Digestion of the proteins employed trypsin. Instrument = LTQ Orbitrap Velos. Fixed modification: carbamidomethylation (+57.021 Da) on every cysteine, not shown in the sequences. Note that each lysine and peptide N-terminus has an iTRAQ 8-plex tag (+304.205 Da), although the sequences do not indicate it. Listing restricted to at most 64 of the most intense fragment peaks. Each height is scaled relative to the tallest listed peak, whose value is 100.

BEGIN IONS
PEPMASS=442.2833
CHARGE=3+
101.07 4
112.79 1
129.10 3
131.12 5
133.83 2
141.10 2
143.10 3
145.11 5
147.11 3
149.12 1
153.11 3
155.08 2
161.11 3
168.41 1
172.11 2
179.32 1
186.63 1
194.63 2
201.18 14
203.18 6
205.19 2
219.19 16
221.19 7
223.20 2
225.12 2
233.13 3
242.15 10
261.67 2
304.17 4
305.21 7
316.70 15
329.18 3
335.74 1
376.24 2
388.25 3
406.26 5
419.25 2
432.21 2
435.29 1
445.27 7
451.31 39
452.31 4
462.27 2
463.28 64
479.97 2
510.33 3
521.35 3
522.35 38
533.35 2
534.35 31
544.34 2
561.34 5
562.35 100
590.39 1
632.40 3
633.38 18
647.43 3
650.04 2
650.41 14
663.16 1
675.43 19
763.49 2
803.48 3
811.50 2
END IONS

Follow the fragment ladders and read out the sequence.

The neutral mass calculated from the precursor m/z 442.2833 and charge 3+ is 1323.828 Da.

y ladder as read from the C-terminus, with water plus a proton (19.018) as the base:
y1 451.31: +432.29 = K(+304.21)
y2 522.35: +71.04 = A
y3 650.41: +128.06 = Q
y4 763.49: +113.08 = L/I
From the end of the y ladder to the whole peptide (MH+): 561.35 = a mass that would fit R + T, after taking off the terminal +304.21

b series from the N-terminal end, starting value H+ (1.007):
b1 406.26: +405.25 = T with the terminal +304.21
b2 463.28: +57.02 = G
b3 562.35: +99.07 = V
b4 675.43: +113.08 = L/I
b5 803.48: +128.05 = Q
Subtracting water and the last b ion from MH+: 503.34 = a mass that would fit A + K(+304.21)

The peptide comes out as TGVIQAK, calculated mass 1323.834 Da. These steps cannot tell L from I.

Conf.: firm
Labelled peaks: y1+ +K = 451.31, y2+ +A = 522.35, y3+ +Q = 650.41, y4+ +I = 763.49, b1+ +T = 406.26, b2+ +G = 463.28, b3+ +V = 562.35, b4+ +I = 675.43, b5+ +Q = 803.48, y3-H2O+ = 632.40, y3-NH3+ = 633.38, b2-H2O+ = 445.27, b3-H2O+ = 544.34, a2+ = 435.29, a3+ = 534.35, a4+ = 647.43, internal-IQ = 242.15, Q immonium = 101.07, tag ion = 305.21